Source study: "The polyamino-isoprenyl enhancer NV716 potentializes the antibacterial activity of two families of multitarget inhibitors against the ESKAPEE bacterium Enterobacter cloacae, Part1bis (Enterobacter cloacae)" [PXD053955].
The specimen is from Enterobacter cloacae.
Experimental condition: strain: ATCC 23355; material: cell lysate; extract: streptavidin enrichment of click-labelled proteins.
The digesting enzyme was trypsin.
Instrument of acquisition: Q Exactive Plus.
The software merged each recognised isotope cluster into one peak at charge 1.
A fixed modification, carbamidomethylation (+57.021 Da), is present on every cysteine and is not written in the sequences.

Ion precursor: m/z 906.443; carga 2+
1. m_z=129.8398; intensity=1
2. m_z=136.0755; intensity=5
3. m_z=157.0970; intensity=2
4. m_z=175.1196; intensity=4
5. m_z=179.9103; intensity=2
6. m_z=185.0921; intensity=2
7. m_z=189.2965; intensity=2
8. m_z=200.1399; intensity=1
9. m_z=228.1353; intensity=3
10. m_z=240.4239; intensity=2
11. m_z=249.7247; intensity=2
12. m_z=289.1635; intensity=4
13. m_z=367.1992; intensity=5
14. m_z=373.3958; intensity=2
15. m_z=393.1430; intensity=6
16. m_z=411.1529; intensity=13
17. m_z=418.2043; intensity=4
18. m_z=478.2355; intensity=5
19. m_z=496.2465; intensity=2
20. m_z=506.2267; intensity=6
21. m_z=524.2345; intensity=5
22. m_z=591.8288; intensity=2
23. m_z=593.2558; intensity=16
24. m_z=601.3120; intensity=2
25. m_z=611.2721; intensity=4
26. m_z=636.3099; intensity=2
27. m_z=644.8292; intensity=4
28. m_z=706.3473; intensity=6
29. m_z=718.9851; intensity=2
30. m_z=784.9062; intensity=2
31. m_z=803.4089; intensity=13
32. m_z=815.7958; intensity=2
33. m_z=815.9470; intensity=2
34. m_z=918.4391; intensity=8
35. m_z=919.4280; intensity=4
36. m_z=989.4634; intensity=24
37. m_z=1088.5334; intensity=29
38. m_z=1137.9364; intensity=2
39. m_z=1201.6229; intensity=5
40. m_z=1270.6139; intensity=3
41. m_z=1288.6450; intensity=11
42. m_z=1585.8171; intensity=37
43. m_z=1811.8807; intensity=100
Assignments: {"175.1196": "y1", "289.1635": "y2", "418.2043": "y3", "803.4089": "y6", "918.4391": "y7", "989.4634": "y8", "1088.5334": "y9", "1201.6229": "y10", "601.3120": "y10++", "1288.6450": "y11", "644.8292": "y11++", "1585.8171": "y14", "411.1529": "b4", "524.2345": "b5", "611.2721": "b6", "636.3099": "y11-NH3++", "784.9062": "y14-NH3++", "393.1430": "b4-H2O", "506.2267": "b5-H2O", "593.2558": "b6-H2O", "706.3473": "b7-H2O", "496.2465": "a5", "1811.8807": "prec", "157.0970": "PS-CO internal", "185.0921": "PS internal", "919.4280": "y7 isotope"}
Plausible peptides:
- [-17.0265]-QDPSLSIVADKQEENR (very strong)
Modified residues: cyclisation to pyroglutamate on the N-terminus; Theoretical neutral mass: 1810.8697 Da; Share of listed intensity explained: 88%; Cleavages seen: 11 of 15